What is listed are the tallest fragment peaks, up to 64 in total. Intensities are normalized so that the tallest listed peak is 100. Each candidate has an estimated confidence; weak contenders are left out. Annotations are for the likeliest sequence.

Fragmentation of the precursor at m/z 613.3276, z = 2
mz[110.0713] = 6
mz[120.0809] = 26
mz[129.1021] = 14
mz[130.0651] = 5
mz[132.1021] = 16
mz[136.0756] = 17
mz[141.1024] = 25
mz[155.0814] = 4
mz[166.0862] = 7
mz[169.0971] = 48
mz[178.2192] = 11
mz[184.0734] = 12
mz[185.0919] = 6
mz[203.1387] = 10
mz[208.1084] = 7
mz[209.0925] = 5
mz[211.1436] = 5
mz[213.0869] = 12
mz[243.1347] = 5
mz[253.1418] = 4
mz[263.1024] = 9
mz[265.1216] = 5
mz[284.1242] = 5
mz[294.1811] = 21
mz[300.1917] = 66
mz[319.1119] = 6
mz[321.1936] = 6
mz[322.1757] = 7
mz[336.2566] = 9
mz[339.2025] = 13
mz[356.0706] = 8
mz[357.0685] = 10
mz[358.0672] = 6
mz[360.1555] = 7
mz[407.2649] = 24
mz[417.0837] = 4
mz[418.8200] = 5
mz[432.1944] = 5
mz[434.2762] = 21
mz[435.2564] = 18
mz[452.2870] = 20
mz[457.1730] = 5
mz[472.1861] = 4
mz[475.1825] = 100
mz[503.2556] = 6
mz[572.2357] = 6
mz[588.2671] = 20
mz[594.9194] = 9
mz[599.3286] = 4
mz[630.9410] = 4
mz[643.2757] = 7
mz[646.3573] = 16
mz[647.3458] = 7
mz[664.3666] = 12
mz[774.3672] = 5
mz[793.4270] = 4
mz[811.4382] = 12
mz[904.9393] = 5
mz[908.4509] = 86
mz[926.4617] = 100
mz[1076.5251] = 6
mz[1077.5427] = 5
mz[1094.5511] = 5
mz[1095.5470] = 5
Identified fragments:
ion	m/z
F immonium	120.0809
y1	132.1021
internal-PA-CO	141.1024
internal-PA	169.0971
internal-PD-CO	185.0919
y2	203.1387
b2-H2O	208.1084
b2-NH3	209.0925
internal-PI	211.1436
internal-PD	213.0869
internal-DF	263.1024
internal-DPA	284.1242
y3	300.1917
b3-H2O	321.1936
b3-NH3	322.1757
b3	339.2025
internal-PDF	360.1555
b4-H2O	434.2762
b4-NH3	435.2564
b4	452.2870
internal-PDFD	475.1825
internal-PDFDP	572.2357
internal-PDFDPA	643.2757
b6-H2O	646.3573
b6-NH3	647.3458
b6	664.3666
y7	774.3672
b7-H2O	793.4270
b7	811.4382
b8-H2O	908.4509
b8	926.4617
b10	1094.5511
b10 M+1	1095.5470
Candidates, best first: {"QPILPDFDPAL": 0.99}
Mods: none
Precursor error: +1.3 ppm
Intensity explained: 73%
Source protein: Ecto-NOX disulfide-thiol exchanger 2 (ENOX2, Q16206)
Species: Homo sapiens
Neutral mass: 1224.641 Da

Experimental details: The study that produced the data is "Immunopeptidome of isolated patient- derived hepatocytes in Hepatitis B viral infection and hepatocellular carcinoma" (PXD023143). Source species: Homo sapiens. Sample conditions: extract: HLA-I bound peptides (immunoprecipitation). Enzyme: none (no digestion step). Data were collected with HCD fragmentation on Orbitrap Fusion Lumos.